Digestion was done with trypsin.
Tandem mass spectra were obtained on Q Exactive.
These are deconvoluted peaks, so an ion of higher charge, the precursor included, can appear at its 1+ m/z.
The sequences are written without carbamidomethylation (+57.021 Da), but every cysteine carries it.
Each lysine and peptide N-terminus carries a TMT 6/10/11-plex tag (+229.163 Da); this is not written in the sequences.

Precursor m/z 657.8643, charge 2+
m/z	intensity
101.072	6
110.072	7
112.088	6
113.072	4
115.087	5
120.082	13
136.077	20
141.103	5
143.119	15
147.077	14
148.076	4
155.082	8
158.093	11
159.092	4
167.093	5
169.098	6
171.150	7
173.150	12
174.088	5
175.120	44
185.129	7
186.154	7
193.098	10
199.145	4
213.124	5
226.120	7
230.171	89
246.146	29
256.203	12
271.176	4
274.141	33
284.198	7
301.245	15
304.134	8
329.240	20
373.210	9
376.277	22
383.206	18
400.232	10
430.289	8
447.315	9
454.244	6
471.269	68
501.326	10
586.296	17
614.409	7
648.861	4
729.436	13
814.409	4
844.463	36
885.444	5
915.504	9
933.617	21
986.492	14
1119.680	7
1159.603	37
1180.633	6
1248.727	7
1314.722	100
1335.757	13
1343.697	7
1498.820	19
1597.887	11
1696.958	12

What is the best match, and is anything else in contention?
- VTALDDAPGAR: secure, 99%

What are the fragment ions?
{"parent": 1314.722, "tag ion": 230.171, "y5": 471.269, "y1": 175.120, "b6": 844.463, "b1": 329.240, "y4-NH3": 383.206, "y6": 586.296, "a1": 301.245, "y10": 986.492, "b5": 729.436, "y1-NH3": 158.093, "y4": 400.232, "b3": 501.326, "b7": 915.504, "b2": 430.289, "int APG": 226.120, "b4": 614.409, "immonium R-NH3": 112.088, "y5-NH3": 454.244, "y9": 885.444, "y8": 814.409, "parent-H2O²⁺": 648.861}

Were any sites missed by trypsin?
Zero missed sites.

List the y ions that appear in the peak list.
y1, y4, y5, y6, y8, y9 and y10.